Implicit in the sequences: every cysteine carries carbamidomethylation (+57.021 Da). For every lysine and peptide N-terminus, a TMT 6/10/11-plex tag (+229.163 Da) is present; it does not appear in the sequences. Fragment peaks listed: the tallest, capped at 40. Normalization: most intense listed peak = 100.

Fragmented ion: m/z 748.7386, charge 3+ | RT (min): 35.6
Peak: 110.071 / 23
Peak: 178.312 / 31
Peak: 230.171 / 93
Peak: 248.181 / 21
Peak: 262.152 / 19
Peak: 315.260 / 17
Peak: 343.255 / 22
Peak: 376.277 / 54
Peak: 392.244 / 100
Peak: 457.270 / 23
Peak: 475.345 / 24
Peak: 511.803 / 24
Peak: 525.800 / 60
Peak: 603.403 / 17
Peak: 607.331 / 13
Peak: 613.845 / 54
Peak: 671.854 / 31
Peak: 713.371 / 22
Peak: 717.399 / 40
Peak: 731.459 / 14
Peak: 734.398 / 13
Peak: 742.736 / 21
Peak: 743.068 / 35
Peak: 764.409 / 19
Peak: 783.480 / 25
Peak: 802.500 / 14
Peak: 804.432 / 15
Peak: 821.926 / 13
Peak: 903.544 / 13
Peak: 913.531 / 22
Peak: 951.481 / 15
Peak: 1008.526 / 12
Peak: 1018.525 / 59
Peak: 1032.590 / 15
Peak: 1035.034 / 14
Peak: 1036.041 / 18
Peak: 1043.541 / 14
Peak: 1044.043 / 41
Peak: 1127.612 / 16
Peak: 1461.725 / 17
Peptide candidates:
1. LGTTDSVDVGTADHNRK, 0.99
Modifications: only the fixed ones
Theoretical neutral mass: 2243.1912 Da
Precursor error: +1.2 ppm
Precursor neutral mass: 2243.194 Da
Residues the ladder does not order: G2-T4, V7-D8, G10-D13, H14-R16
Annotated peaks:
y1	376.277
y4	783.480
y4 2+	392.244
y8	1127.612
y9 2+	613.845
y12 2+	764.409
y13 2+	821.926
y16 2+	951.481
b1	343.255
b5	717.399
b6	804.432
b8	1018.525
b13	1461.725
a1	315.260
prec-H2O 3+	742.736
prec-NH3 3+	743.068
immonium H	110.071
whole tag	230.171

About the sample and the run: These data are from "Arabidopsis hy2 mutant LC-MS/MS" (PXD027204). The analysed material came from Arabidopsis thaliana. Sample conditions: strain: Col-4; material: seedlings; genotype: wild type; medium: half-strength Murashige and Skoog, 1% sucrose, agar; fraction: 5. The protein sample was treated with trypsin for digestion. Instrument used: Orbitrap Fusion Lumos. Fragmentation used: HCD.